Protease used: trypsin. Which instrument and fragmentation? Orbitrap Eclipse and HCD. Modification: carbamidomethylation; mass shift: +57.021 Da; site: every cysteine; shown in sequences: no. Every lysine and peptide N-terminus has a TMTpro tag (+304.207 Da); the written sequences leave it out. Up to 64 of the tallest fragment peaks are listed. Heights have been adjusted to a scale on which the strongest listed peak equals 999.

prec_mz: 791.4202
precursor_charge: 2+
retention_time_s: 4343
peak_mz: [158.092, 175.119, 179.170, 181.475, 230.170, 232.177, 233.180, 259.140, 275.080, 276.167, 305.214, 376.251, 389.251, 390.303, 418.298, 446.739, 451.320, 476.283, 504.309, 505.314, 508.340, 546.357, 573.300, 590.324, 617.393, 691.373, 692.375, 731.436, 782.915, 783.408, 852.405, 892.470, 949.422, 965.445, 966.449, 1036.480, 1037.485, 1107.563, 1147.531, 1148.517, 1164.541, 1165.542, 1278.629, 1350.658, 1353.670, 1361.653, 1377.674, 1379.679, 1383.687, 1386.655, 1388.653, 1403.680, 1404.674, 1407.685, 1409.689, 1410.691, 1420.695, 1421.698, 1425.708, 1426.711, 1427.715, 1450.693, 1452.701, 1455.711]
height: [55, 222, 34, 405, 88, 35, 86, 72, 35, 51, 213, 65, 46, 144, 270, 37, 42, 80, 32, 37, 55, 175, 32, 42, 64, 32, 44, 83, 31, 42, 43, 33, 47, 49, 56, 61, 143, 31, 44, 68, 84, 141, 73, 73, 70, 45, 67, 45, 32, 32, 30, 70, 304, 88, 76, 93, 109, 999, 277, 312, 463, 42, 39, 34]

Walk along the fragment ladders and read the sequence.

Since the precursor at m/z 791.4202 has charge 2+, its neutral mass is 1580.826 Da.

Here is the y series, read from the C-terminus and starting from water plus a proton (19.018):
y1 175.119: +156.101 = R
y2 276.167: +101.048 = T
y3 389.251: +113.084 = L/I
y4 476.283: +87.032 = S
y5 590.324: +114.041 = N
y6 691.373: +101.049 = T
y8 965.445: +274.072 = possibly C(+57.02) + N
y9 1036.480: +71.035 = A
y10 1164.541: +128.061 = Q
Interval from the last y ion to the full peptide (MH+): 417.29 = L/I with the terminal +304.21

Take a proton (1.007) as the start and read the b series from the N-terminus:
b1 418.298: +417.291 = L/I with the terminal +304.21
b2 546.357: +128.059 = Q
b3 617.393: +71.036 = A
b4 731.436: +114.043 = N

b 731.436 plus y 691.373 differs from the neutral mass plus two protons by 160.03 = C(+57.02)

The match is the peptide LQANCTNSITR. Its calculated mass is 1580.827 Da. Note that the steps do not separate L from I.

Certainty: firm
Labelled peaks: 158.092 y1-NH3+, 175.119 y1+, 259.140 y2-NH3+, 276.167 y2+, 305.214 whole tag, 389.251 y3+, 390.303 a1+, 418.298 b1+, 476.283 y4+, 546.357 b2+, 573.300 y5-NH3+, 590.324 y5+, 617.393 b3+, 691.373 y6+, 731.436 b4+, 965.445 y8+, 966.449 y8+ M+1, 1036.480 y9+, 1164.541 y10+